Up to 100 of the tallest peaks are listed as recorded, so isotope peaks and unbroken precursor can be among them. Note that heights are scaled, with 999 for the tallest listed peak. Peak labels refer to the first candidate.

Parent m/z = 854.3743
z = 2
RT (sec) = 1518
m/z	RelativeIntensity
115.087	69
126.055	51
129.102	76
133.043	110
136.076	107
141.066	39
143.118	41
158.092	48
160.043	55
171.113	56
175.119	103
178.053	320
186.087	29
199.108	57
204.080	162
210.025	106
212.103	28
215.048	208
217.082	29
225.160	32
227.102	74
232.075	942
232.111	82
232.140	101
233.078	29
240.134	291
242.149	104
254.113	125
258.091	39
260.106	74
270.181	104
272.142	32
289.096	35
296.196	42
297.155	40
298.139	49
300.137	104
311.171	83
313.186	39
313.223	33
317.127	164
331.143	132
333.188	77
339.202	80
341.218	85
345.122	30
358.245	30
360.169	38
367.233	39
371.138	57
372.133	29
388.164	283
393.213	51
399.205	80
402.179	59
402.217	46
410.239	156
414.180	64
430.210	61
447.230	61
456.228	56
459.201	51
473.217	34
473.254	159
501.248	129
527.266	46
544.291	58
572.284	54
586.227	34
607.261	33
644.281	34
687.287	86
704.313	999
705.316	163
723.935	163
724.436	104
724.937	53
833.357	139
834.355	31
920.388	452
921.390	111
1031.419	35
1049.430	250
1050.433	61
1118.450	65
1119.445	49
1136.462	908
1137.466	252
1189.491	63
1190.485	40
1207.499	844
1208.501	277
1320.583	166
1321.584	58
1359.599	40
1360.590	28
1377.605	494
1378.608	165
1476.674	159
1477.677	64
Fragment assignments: 133.04: immonium C(cam), 143.12: int. GL-28, 158.09: y1-17, 171.11: int. GL, 175.12: y1, 199.11: int. EP-28, 204.08: a2, 217.08: int. SE, 227.10: int. EP, 232.08: b2, 232.11: int. C[+57.0215]V-28, 232.14: y2, 233.08: b2 M+1, 242.15: int. GLA, 258.09: int. PC[+57.0215], 260.11: int. C[+57.0215]V, 270.18: int. VGL, 317.13: int. C[+57.0215]VG, 331.14: b3, 333.19: y3, 341.22: int. VGLA, 360.17: a4, 372.13: int. PC[+57.0215]N, 388.16: b4, 430.21: int. C[+57.0215]VGL, 447.23: y4, 473.25: a5, 501.25: b5, 544.29: a6, 572.28: b6, 607.26: y5, 687.29: y6-17, 704.31: y6, 705.32: y6 M+1, 833.36: y7, 834.36: y7 M+1, 920.39: y8, 921.39: y8 M+1, 1031.42: y9-18, 1049.43: y9, 1050.43: y9 M+1, 1118.45: y10-18, 1119.45: y10-18 M+1, 1136.46: y10, 1137.47: y10 M+1, 1189.49: y11-18, 1190.49: y11-18 M+1, 1207.50: y11, 1208.50: y11 M+1, 1320.58: y12, 1321.58: y12 M+1, 1359.60: y13-18, 1377.61: y13, 1378.61: y13 M+1, 1476.67: y14, 1477.68: y14 M+1
Possible peptides:
1. AC[+57.0215]VGLASESEPC[+57.0215]NTGR, 0.99
Modified residues: carbamidomethylation on C2 and carbamidomethylation on C12
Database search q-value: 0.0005
Observed mass: 1706.734 Da
Residues whose order the peaks leave open: A1-C2

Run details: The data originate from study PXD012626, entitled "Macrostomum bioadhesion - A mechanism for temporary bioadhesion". Organism of origin: Macrostomum lignano. The digesting enzyme was trypsin. Instrument = Q Exactive; fragmentation = HCD.